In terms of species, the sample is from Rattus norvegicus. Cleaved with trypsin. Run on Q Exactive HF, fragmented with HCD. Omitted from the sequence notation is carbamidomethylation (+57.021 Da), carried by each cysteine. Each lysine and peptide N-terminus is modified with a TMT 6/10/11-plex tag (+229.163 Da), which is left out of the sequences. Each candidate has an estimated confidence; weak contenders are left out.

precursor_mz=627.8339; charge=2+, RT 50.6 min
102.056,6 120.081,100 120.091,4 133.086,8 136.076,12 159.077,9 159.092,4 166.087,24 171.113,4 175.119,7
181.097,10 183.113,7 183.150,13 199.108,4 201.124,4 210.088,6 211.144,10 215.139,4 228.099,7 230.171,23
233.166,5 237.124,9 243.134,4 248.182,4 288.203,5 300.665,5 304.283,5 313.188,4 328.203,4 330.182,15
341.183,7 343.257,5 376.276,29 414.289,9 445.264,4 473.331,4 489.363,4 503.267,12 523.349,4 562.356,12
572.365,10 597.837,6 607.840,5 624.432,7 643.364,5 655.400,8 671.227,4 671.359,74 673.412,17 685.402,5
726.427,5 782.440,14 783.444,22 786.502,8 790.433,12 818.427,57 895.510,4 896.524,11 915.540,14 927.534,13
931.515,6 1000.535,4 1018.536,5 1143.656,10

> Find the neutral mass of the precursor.
Taking the proton mass 1.00728 off the m/z and then multiplying by 2 gives 1253.653 Da.

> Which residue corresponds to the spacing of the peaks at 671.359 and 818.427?
The interval measures 147.068 and matches phenylalanine (F), residue mass 147.068.

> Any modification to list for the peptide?
No.

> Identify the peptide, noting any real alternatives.
* EGSPAFLSAF, confident

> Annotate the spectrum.
120.081: immonium F
671.359: b5
818.427: b6
166.087: y1
230.171: tag ion
790.433: a6
503.267: b3
237.124: y2
931.515: b7
102.056: immonium E
643.364: a5
1018.536: b8
1000.535: b8-18

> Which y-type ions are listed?
y1 and y2.